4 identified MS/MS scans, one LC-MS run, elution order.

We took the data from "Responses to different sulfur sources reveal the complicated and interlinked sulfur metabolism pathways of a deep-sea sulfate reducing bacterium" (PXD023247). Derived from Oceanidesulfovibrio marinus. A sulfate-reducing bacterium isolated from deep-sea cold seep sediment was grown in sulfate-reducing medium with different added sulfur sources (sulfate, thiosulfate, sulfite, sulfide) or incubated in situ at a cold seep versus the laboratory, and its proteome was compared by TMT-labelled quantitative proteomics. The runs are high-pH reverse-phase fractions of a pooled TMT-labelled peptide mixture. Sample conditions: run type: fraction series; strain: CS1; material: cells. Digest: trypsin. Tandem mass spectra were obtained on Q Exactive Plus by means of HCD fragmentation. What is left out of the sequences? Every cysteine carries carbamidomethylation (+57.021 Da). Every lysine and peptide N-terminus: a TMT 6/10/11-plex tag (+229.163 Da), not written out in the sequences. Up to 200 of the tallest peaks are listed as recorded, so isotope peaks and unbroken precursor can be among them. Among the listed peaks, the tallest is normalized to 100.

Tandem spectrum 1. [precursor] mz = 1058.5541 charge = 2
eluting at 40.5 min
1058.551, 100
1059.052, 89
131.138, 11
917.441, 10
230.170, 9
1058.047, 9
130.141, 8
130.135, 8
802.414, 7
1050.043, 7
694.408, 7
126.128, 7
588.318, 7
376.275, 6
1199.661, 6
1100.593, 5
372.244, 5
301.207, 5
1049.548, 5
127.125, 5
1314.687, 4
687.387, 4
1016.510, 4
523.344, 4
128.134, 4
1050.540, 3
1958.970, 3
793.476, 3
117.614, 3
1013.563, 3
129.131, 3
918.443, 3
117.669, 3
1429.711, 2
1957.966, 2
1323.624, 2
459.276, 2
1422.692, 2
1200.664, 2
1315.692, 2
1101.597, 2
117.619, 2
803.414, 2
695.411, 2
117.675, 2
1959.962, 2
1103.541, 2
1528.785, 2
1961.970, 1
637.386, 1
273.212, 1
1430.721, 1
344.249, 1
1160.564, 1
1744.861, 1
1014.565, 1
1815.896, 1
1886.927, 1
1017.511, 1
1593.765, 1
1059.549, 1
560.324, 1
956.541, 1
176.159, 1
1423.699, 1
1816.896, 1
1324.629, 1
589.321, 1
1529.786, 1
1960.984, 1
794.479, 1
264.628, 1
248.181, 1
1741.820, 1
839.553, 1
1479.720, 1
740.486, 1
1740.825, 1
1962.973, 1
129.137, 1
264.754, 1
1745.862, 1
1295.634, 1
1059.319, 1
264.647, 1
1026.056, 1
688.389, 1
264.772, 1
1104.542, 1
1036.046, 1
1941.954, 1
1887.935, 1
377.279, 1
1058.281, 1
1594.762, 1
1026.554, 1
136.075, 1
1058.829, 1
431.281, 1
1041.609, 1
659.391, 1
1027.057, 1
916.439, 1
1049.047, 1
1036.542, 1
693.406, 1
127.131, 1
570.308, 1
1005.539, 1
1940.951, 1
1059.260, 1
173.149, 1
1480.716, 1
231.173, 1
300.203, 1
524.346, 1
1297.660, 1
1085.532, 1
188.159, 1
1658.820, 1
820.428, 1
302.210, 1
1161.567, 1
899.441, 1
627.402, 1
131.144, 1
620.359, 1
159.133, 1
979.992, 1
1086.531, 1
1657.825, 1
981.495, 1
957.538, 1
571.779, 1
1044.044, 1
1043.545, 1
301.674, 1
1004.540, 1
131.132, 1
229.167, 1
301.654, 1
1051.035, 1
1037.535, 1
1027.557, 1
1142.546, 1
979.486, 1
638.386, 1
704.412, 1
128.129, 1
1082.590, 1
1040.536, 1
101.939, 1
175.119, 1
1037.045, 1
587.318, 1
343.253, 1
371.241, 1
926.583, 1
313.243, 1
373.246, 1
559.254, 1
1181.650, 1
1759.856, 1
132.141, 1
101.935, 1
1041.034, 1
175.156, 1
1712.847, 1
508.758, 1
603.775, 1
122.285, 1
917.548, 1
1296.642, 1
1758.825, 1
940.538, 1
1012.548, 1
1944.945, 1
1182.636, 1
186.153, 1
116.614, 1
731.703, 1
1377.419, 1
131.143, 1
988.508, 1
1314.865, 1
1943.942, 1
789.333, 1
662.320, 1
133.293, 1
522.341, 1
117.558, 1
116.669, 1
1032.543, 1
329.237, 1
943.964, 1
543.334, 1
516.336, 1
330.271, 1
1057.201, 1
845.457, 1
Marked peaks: y_1 +K 376.275, y_2 +F 523.344, y_3 +N 637.386, y_4 +G 694.408, y_5 +V 793.476, y_6 +Y 956.541, y_7 +G 1013.563, y_8 +S 1100.593, y_9 +V 1199.661, y_10 +D 1314.687, y_11 +D 1429.711, y_12 +V 1528.785, y_13 +E 1657.825, y_14 +S 1744.861, y_15 +A 1815.896, b_1 +A 301.207, b_2 +A 372.244, b_3 +S 459.276, b_4 +E 588.318, b_5 +V 687.387, b_6 +D 802.414, b_7 +D 917.441, b_8 +V 1016.510, b_9 +S 1103.541, b_10 +G 1160.564, b_11 +Y 1323.624, b_12 +V 1422.692, b_13 +G 1479.720, b_14 +N 1593.765, b_15 +F 1740.825, y_3-NH3 620.359, y_8-H2O 1082.590, y_9-H2O 1181.650, y_9-NH3 1182.636, y_10-NH3 1297.660, b_4-H2O 570.308, b_9-H2O 1085.532, b_10-H2O 1142.546, a_1 273.212, a_2 344.249, a_3 431.281, a_4 560.324, a_5 659.391, a_8 988.508, a_11 1295.634, precursor-H2O^2 1049.548, precursor-NH3^2 1050.043, precursor^2 1058.551, Imm-Y 136.075, whole tag 230.170, reporter 126.128, reporter 127.125, reporter 127.131, reporter 128.129, reporter 128.134, reporter 129.131, reporter 129.137, reporter 130.135, reporter 130.141, reporter 131.132, reporter 131.138, reporter 131.143, reporter 131.144, reporter+i 132.141, whole tag+i 231.173, b_1+i 302.210, b_2+i 373.246, y_1+i 377.279, y_2+i 524.346, b_4+i 589.321, y_3+i 638.386, b_5+i 688.389, y_4+i 695.411, y_5+i 794.479, b_6+i 803.414, b_7+i 918.443, y_6+i 957.538, y_7+i 1014.565, b_8+i 1017.511, precursor-NH3^2+i 1050.540, precursor-NH3^2+2i 1051.035, precursor^2+i 1059.052, precursor^2+2i 1059.549, b_9-H2O+i 1086.531, y_8+i 1101.597, b_9+i 1104.542, b_10+i 1161.567, y_9+i 1200.664, a_11+i 1296.642, y_10+i 1315.692, b_11+i 1324.629, b_12+i 1423.699, y_11+i 1430.721, b_13+i 1480.716, y_12+i 1529.786, b_14+i 1594.762, y_13+i 1658.820, b_15+i 1741.820, y_14+i 1745.862, y_15+i 1816.896
Leading candidate: AASEVDDVSGYVGNFK 99%
Theoretical neutral mass: 2115.0890 Da | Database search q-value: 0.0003 | Measured neutral mass: 2115.094 Da | Order taken from the database: none

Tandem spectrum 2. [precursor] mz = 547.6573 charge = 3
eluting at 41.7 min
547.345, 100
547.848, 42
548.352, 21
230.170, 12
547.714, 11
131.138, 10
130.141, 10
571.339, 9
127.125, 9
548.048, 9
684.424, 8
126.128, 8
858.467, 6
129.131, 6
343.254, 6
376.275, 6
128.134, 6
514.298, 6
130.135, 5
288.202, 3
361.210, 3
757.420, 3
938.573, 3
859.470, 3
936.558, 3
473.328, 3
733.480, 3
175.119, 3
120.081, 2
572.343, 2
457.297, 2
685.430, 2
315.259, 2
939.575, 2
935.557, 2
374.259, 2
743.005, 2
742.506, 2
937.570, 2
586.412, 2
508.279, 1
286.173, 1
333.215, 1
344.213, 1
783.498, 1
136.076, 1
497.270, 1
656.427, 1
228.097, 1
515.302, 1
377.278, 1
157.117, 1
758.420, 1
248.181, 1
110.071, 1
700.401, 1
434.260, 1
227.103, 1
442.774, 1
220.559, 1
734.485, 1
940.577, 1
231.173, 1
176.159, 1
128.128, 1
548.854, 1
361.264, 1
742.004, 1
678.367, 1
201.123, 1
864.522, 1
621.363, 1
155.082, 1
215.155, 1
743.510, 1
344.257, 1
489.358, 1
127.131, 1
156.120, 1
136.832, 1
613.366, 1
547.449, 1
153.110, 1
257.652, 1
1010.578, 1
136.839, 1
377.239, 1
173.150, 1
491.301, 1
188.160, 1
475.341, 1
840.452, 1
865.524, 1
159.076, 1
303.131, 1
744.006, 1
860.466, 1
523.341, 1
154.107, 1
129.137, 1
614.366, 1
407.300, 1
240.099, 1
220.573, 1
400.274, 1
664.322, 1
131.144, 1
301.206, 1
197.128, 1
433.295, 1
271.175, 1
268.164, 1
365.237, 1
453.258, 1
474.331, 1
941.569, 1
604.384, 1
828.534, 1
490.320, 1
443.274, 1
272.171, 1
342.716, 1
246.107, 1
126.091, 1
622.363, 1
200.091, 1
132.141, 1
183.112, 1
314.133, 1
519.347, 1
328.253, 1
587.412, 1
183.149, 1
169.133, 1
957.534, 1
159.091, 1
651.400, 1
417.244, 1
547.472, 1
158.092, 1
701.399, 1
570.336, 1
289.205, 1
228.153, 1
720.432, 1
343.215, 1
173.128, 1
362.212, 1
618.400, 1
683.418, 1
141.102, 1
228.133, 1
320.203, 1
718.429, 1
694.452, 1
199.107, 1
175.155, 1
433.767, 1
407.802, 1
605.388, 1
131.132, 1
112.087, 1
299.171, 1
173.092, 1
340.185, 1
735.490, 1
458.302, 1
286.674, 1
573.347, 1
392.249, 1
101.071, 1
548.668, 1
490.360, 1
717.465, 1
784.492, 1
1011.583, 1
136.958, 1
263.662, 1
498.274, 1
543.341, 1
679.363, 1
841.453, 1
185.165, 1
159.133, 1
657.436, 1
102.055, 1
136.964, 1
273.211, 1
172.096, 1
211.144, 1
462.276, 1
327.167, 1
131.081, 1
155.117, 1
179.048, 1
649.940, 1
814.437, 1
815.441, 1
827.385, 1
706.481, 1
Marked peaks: y_1 +R 175.119, y_2 +I 288.202, y_3 +E 417.244, y_4 +P 514.298, y_4^2 257.652, y_5 +V 613.366, y_6 +S 700.401, y_7 +G 757.420, y_8 +T 858.467, y_9 +V 957.534, b_1 +N 344.213, b_2 +I 457.297, b_3 +N 571.339, b_4 +I 684.424, b_5 +V 783.498, y_1-NH3 158.092, y_2-NH3 271.175, y_4-NH3 497.270, y_8-H2O 840.452, b_8-H2O 1010.578, a_3 543.341, a_4 656.427, internal TGS-H2O 228.097, internal TGS 246.107, internal PEI 340.185, Imm-E 102.055, Imm-R-NH3 112.087, whole tag 230.170, reporter 126.128, reporter 127.125, reporter 127.131, reporter 128.128, reporter 128.134, reporter 129.131, reporter 129.137, reporter 130.135, reporter 130.141, reporter 131.132, reporter 131.138, reporter 131.144, reporter+i 132.141, whole tag+i 231.173, y_2+i 289.205, b_2+i 458.302, y_4-NH3+i 498.274, y_4+i 515.302, b_3+i 572.343, b_3+2i 573.347, y_5+i 614.366, a_4+i 657.436, b_4+i 685.430, y_6+i 701.399, y_7+i 758.420, y_8-H2O+i 841.453, y_8+i 859.470, y_8+2i 860.466, b_8-H2O+i 1011.583
Leading candidate: NINIVTGSVPEIR 99%
Theoretical neutral mass: 1639.9460 Da | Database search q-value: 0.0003 | Measured neutral mass: 1639.950 Da | Order taken from the database: none

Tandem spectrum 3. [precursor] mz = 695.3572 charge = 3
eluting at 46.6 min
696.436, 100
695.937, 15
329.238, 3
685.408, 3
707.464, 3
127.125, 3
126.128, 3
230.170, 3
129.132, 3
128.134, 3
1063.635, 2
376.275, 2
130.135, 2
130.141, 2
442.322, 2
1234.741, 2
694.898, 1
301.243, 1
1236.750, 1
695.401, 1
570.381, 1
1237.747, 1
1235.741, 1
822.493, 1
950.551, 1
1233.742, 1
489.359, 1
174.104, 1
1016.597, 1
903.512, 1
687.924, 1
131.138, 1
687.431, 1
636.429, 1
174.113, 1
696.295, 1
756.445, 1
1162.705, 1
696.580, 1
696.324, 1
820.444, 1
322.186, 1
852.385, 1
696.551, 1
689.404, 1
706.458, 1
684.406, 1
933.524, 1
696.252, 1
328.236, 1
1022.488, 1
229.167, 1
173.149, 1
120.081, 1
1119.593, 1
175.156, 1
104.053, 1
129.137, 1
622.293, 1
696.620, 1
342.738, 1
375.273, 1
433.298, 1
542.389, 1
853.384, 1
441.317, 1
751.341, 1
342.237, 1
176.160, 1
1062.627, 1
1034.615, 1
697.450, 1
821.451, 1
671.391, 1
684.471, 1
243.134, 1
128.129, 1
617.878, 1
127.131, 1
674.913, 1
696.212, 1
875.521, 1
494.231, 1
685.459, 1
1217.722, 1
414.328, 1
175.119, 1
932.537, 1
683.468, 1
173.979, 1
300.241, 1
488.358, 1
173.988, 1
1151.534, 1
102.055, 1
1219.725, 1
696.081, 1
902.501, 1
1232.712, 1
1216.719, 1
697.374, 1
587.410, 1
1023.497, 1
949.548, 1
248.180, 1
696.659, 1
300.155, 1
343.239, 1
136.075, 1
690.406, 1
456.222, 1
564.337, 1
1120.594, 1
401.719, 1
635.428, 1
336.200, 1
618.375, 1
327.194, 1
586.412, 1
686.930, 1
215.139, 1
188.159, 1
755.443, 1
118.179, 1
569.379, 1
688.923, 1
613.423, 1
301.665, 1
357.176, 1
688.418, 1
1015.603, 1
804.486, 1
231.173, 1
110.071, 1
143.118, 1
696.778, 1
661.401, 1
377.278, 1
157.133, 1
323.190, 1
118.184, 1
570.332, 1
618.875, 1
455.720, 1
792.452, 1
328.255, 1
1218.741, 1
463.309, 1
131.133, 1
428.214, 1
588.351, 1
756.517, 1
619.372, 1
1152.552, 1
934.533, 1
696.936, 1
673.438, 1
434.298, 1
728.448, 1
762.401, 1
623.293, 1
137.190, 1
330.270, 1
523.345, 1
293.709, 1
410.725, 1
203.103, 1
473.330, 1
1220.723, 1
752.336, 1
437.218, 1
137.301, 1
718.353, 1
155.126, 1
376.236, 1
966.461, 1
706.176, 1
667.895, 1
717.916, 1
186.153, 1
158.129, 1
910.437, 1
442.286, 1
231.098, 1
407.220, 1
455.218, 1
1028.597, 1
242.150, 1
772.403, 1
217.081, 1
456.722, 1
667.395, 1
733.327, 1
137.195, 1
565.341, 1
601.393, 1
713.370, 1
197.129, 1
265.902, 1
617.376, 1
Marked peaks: y_1 +R 175.119, y_2 +F 322.186, y_3 +D 437.218, y_4 +G 494.231, y_5 +Q 622.293, y_6 +E 751.341, y_7 +T 852.385, y_9 +GI 1022.488, y_10 +E 1151.534, b_4 588.351, b_5 +T 689.404, b_6 +M 820.444, b_7 +L 933.524, b_9 +EG 1119.593, y_6-H2O 733.327, b_5-H2O 671.391, a_6 792.452, Imm-E 102.055, Imm-M 104.053, Imm-F 120.081, whole tag 230.170, reporter 126.128, reporter 127.125, reporter 127.131, reporter 128.129, reporter 128.134, reporter 129.132, reporter 129.137, reporter 130.135, reporter 130.141, reporter 131.133, reporter 131.138, whole tag+i 231.173, y_2+i 323.190, y_5+i 623.293, b_5+i 690.406, b_6+i 821.451, y_7+i 853.384, b_7+i 934.533, y_9+i 1023.497, b_9+i 1120.594
Leading candidate: IGSTTMLEGITEQGDFR 90%
Theoretical neutral mass: 2083.0459 Da | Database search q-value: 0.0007 | Measured neutral mass: 2083.050 Da | Order taken from the database: I1-T4

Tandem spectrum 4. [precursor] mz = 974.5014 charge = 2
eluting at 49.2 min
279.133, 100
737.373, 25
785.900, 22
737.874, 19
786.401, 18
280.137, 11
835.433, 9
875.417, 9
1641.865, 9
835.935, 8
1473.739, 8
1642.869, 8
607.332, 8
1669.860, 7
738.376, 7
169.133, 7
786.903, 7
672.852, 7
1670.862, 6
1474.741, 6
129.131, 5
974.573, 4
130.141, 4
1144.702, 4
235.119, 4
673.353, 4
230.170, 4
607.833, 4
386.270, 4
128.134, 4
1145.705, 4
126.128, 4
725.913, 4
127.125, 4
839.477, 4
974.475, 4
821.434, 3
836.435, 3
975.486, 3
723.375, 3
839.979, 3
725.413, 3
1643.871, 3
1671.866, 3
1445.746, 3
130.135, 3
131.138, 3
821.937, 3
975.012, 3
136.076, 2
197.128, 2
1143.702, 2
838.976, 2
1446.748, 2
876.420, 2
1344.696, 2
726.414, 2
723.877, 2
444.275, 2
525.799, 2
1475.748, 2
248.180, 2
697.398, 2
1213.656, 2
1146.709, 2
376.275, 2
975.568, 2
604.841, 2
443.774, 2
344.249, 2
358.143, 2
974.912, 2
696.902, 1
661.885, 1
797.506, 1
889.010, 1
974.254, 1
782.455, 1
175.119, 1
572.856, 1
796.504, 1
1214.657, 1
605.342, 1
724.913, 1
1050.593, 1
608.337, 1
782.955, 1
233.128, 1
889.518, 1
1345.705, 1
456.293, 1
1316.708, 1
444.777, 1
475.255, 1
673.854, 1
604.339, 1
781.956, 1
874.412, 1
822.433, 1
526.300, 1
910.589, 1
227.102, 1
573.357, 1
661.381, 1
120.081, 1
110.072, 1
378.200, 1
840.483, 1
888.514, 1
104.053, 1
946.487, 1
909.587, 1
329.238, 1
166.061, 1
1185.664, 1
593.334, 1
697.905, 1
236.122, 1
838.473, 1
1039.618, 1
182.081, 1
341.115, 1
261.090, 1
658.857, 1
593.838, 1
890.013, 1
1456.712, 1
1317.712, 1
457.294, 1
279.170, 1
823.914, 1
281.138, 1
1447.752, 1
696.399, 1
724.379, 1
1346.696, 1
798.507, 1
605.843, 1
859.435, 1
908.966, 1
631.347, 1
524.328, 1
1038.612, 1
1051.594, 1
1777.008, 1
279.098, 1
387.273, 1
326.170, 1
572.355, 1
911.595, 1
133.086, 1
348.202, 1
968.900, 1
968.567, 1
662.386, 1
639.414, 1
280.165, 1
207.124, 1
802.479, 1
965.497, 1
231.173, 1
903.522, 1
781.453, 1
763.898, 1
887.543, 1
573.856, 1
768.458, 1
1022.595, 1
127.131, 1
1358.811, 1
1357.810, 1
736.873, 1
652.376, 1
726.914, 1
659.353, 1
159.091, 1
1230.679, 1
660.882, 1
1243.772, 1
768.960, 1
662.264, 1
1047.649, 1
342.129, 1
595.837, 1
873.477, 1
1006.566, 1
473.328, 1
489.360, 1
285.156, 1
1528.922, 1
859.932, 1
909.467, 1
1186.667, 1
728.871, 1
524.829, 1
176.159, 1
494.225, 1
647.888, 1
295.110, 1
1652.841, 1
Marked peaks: y_1 +Y 182.081, y_2 +P 279.133, y_3 +V 378.200, y_4 +P 475.255, b_1 +R 386.270, b_4 +PGV 639.414, b_5 +Y 802.479, b_6 +T 903.522, b_7 +F 1050.593, b_7^2 525.799, b_8 +Y 1213.656, b_8^2 607.332, b_9 +M 1344.696, b_9^2 672.852, b_10 +E 1473.739, b_10^2 737.373, b_11^2 +P 785.900, b_12 +V 1669.860, b_12^2 835.433, b_10-NH3 1456.712, b_12-NH3 1652.841, a_7 1022.595, a_8 1185.664, a_9 1316.708, a_10 1445.746, a_12 1641.865, precursor-H2O^2 965.497, internal PV-CO 169.133, internal PV 197.128, internal EP 227.102, internal ME 261.090, internal YM 295.110, internal EPV 326.170, internal MEP 358.143, Imm-M 104.053, Imm-F 120.081, Imm-Y 136.076, whole tag 230.170, reporter 126.128, reporter 127.125, reporter 127.131, reporter 128.134, reporter 129.131, reporter 130.135, reporter 130.141, reporter 131.138, whole tag+i 231.173, y_2+i 280.137, y_2+2i 281.138, b_1+i 387.273, b_7^2+i 526.300, b_8^2+i 607.833, b_8^2+2i 608.337, b_9^2+i 673.353, b_9^2+2i 673.854, b_10^2+i 737.874, b_10^2+2i 738.376, b_11^2+i 786.401, b_11^2+2i 786.903, b_12^2+i 835.935, b_12^2+2i 836.435, b_7+i 1051.594, a_8+i 1186.667, b_8+i 1214.657, a_9+i 1317.712, b_9+i 1345.705, a_10+i 1446.748, a_10+2i 1447.752, b_10+i 1474.741, b_10+2i 1475.748, a_12+i 1642.869, a_12+2i 1643.871, b_12+i 1670.862, b_12+2i 1671.866
Leading candidate: RPGVYTFYMEPVPY 99%
Theoretical neutral mass: 1946.9803 Da | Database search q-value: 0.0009 | Measured neutral mass: 1946.988 Da | Order taken from the database: P2-V4